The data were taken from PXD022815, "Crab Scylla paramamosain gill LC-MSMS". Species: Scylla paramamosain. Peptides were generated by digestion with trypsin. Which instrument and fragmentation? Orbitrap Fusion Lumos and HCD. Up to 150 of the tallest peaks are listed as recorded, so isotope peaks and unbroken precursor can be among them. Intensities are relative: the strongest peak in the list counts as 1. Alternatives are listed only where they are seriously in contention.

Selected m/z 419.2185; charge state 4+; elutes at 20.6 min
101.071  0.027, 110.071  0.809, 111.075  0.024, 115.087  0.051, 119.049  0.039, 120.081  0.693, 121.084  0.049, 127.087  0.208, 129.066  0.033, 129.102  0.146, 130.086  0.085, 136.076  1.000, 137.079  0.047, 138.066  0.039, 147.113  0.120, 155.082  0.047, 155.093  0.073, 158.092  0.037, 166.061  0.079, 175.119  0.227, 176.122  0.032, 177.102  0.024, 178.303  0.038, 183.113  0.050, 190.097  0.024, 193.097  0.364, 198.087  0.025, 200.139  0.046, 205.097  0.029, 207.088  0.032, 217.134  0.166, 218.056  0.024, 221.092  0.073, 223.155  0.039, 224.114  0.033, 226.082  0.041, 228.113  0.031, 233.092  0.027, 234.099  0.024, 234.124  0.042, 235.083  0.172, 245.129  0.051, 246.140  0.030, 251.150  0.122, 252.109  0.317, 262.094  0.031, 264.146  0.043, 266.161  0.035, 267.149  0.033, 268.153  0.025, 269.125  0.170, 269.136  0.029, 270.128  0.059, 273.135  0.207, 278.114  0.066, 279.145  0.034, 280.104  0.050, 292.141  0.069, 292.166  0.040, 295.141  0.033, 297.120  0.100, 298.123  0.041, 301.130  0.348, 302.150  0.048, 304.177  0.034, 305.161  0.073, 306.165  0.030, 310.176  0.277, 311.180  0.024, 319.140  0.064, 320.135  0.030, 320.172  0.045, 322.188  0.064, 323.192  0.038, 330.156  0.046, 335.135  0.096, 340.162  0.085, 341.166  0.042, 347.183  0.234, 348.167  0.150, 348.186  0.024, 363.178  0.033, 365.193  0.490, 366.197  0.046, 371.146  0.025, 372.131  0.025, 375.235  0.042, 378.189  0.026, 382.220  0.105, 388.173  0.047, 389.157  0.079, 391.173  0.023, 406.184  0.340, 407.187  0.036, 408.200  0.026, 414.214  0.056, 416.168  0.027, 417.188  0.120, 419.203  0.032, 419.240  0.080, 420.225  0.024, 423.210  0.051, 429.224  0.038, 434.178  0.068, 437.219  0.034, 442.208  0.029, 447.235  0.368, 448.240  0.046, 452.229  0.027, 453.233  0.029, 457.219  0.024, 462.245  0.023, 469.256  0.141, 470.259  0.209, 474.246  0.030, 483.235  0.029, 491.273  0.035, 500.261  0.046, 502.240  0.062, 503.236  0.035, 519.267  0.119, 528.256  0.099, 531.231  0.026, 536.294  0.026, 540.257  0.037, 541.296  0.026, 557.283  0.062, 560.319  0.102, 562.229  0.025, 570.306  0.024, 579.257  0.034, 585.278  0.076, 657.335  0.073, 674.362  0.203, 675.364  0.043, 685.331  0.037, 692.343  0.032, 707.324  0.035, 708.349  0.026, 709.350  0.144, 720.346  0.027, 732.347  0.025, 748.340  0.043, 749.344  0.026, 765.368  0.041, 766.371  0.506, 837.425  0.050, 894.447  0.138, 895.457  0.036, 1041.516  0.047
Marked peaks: 147.113: y1 +K, 310.176: y2 +Y, 447.235: y3 +H, 560.319: y4 +I, 674.362: y5 +N, 894.447: y7 +GY, 1041.516: y8 +F, 365.193: b3 +LNH, 536.294: b4 +K[+43.0058], 129.102: y1-H2O, 130.086: y1-NH3, 292.166: y2-H2O, 429.224: y3-H2O, 657.335: y5-NH3, 347.183: b3-H2O, 348.167: b3-NH3, 519.267: b4-NH3, 200.139: a2, 837.425: prec^2, 177.102: int(FG-CO), 193.097: int(GY-CO), 205.097: int(FG), 217.134: int(PF-CO), 221.092: int(GY), 223.155: int(IH-CO), 224.114: int(NH-CO), 245.129: int(PF), 251.150: int(IH), 252.109: int(NH), 273.135: int(HY-CO), 278.114: int(YN), 301.130: int(HY), 302.150: int(PFG), 335.135: int(GYN), 414.214: int(IHY), 423.210: int(NHK[+43.0058]), 528.256: int(YNIH), 579.257: int(PFGYN), 692.343: int(PFGYNI), 110.071: immonium H, 120.081: immonium F, 136.076: immonium Y, 111.075: immonium H iso1, 121.084: immonium F iso1, 137.079: immonium Y iso1, 311.180: y2 iso1, 348.186: b3-H2O iso1, 366.197: b3 iso1, 448.240: y3 iso1, 675.364: y5 iso1, 895.457: y7 iso1
Likeliest peptide: LNHK[+43.0058]PFGYNIHYK
Est. probability: 0.90
Other candidates: n/a
Elemental formula: C79H112N22O19
Theoretical neutral mass: 1672.8474 Da
Precursor error: -1.5 ppm
Bond coverage: 9 of 12
Residues whose order the peaks leave open: L1-H3, G7-Y8